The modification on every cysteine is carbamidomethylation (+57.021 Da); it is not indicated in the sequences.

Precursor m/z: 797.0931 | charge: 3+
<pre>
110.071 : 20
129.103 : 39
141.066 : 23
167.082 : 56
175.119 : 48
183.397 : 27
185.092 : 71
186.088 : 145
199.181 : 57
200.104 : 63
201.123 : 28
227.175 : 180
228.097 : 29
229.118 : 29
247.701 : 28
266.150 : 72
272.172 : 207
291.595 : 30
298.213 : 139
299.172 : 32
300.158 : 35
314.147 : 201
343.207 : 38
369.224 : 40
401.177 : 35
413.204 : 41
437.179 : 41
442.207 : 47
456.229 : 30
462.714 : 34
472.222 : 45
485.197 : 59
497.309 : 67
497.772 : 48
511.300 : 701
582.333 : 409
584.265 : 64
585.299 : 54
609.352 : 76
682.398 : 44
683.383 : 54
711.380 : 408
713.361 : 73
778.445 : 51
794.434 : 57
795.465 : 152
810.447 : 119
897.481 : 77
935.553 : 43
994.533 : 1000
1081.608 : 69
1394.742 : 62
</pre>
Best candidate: ILAAQGQLSAQGGAQPSVEAPAAPR with an M+1 precursor 0.90
Modified residues: none
Molecular formula: C102H170N32O34
Bonds covered: 13 of 24
Protein's organism: Homo sapiens
Precursor neutral mass: 2388.257 Da (M+1 peak)
Residues whose order the peaks leave open: A4-Q5, G6-Q11, G12-Q15, P21-A22
Ions assigned:
167.082 int PS-H2O
175.119 y1
185.092 int PS
186.088 int QG
199.181 a2
200.104 int AQ
201.123 int LS
227.175 b2
229.118 int VE
272.172 y2
298.213 b3
299.172 int GQL
300.158 int VEA
314.147 int QGQ
343.207 y3
413.204 int PSVE
497.309 b5
497.772 y10(2+)
511.300 y5
582.333 y6
711.380 y7
778.445 b8-NH3
810.447 y8
897.481 y9
994.533 y10
1081.608 b11
1394.742 b15

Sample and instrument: Organism of origin: Homo sapiens. Proteolysis: trypsin. Fragmented using HCD.